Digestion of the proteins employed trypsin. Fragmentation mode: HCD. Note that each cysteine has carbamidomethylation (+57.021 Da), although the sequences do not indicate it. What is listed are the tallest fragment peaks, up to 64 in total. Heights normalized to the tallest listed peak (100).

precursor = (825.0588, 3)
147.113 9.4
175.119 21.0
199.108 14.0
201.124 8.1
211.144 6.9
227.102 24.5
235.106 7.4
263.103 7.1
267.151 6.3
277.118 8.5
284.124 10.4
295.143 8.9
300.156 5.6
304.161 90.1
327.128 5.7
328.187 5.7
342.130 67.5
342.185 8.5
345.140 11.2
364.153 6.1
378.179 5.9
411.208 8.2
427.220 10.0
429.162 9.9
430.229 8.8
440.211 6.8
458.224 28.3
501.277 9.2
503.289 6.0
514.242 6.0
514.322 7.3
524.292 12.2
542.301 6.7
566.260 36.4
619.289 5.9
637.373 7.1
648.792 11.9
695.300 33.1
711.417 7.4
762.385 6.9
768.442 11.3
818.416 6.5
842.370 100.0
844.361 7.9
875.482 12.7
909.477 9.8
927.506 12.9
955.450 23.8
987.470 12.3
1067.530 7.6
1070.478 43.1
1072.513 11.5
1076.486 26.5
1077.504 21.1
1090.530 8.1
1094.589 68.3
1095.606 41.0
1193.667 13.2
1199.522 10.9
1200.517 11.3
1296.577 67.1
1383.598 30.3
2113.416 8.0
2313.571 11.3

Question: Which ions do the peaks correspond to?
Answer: 175.119: y1 | 199.108: int. PE-CO | 201.124: int. LS | 211.144: b2 | 227.102: int. PE | 235.106: int. FD-CO | 263.103: int. FD | 277.118: int. FE | 304.161: y2 | 342.130: int. PED | 342.185: b3 | 429.162: int. SPED | 524.292: b5-H2O | 542.301: b5 | 566.260: y4 | 637.373: b6-H2O | 648.792: y10^2+ | 695.300: y5 | 842.370: y6 | 927.506: b9 | 955.450: y7 | 1070.478: y8 | 1199.522: y9 | 1200.517: y9 isotope | 1296.577: y10 | 1383.598: y11

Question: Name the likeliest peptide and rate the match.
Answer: LPMLSLANSYSPEDIFEFDER
Match confidence: near certain, 99%

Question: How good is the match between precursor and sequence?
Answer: We calculate m/z 825.0579, so the error is +1.1 ppm.